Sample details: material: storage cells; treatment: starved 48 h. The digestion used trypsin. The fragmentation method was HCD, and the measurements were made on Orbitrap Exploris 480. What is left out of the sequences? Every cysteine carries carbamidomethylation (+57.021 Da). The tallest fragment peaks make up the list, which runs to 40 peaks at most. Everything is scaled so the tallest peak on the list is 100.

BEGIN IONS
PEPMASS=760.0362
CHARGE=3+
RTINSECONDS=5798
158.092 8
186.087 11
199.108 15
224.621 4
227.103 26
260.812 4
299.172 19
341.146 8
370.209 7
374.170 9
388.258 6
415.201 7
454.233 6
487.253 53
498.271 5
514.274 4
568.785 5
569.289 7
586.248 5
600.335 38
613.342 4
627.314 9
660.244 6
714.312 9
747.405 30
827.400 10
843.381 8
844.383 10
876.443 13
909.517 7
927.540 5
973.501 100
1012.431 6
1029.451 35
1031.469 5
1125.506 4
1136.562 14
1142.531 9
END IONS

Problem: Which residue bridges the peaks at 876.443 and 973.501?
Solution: They sit 97.058 apart, and that matches proline (P) (residue mass 97.053).

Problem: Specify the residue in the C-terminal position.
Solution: Lysine, K.

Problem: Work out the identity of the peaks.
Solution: 388.258 [y3] | 600.335 [y5] | 747.405 [y6] | 876.443 [y7] | 973.501 [y8] | 487.253 [y8²⁺] | 1136.562 [y9] | 568.785 [y9²⁺] | 186.087 [b2] | 299.172 [b3] | 370.209 [b4] | 498.271 [b5] | 627.314 [b6] | 843.381 [b8] | 1029.451 [b10] | 1142.531 [b11] | 1012.431 [b10-NH3] | 1125.506 [b11-NH3] | 158.092 [a2] | 199.108 [internal PE-CO] | 227.103 [internal PE] | 341.146 [internal PDQ] | 374.170 [internal PEF] | 454.233 [internal PDQI] | 586.248 [internal PEFPD] | 714.312 [internal PEFPDQ]

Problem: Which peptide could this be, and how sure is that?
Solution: NALAQESEADLYPEFPDQIK, 99%

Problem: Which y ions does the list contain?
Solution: y3, y5, y6, y7, y8 and y9.

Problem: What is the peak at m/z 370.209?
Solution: The peak at m/z 370.209 belongs to b4, i.e. the first 4 residues (NALA), charge 1+.